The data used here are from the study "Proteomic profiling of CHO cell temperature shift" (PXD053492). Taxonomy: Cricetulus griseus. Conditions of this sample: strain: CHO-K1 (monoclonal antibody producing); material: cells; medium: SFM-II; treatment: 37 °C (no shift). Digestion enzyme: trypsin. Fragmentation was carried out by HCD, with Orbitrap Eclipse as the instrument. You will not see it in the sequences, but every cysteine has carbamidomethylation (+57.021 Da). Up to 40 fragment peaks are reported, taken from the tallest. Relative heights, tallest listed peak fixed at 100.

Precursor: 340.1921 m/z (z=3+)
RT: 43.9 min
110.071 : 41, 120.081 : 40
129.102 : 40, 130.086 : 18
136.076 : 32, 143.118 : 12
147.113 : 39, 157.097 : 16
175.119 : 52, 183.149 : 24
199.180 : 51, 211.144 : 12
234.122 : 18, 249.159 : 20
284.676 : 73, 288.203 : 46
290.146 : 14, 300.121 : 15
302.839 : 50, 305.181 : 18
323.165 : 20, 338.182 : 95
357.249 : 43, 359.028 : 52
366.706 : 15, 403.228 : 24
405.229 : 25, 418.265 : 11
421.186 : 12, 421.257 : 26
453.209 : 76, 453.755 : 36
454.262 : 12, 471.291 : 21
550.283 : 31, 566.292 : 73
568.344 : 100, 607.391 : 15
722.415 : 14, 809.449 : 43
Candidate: GVILNAFER (possible)
Explained peaks: 120.081 imm F, 129.102 a2, 157.097 b2, 175.119 y1, 568.344 b6